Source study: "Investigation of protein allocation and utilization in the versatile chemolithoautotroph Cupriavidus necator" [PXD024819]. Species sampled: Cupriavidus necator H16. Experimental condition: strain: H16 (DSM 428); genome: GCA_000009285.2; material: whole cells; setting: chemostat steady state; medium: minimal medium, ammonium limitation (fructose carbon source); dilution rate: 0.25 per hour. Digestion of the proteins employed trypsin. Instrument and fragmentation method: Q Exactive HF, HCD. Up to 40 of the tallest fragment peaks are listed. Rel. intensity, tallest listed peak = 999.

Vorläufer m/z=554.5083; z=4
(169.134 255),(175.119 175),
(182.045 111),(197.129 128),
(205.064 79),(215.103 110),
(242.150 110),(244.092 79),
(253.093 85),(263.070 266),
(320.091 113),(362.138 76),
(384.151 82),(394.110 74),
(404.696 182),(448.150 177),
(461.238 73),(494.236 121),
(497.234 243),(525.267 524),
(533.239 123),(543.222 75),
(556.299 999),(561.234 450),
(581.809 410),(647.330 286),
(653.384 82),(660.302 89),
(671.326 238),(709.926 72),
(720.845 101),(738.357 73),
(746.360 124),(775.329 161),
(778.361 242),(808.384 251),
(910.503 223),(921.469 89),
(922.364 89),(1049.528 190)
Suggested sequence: M(ox)GDAGLVDM(ox)MLGALHDPFHR (prob. 0.95)
Formula: C94H147N27O29S3
Calculated monoisotopic mass: 2214.0020 Da
Error: +0.9 ppm
Bonds covered: 14 of 19
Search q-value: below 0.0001
From protein: Beta-ketothiolase BktB (bktB, Q0KBP1)
Precursor neutral mass: 2214.004 Da
Stretches of unproven order: M1-G2, A4-G5, G12-A13, P17-H19
Peaks accounted for: 175.119 y1; 556.299 y4; 671.326 y5; 808.384 y6; 404.696 y6^2; 921.469 y7; 461.238 y7^2; 1049.528 y9; 525.267 y9^2; 581.809 y10^2; 647.330 y11^2; 720.845 y12^2; 778.361 y13^2; 205.064 b2; 320.091 b3; 448.150 b5; 561.234 b6; 660.302 b7; 775.329 b8; 922.364 b9; 746.360 y13-CH4SO^2; 384.151 b5-CH4SO; 497.234 b6-CH4SO; 543.222 b6-H2O; 533.239 a6; 215.103 int(VD); 242.150 int(AGL); 244.092 int(GDA); 253.093 int(HD); 263.070 int(DM(ox)); 362.138 int(VDM(ox)); 394.110 int(DM(ox)M)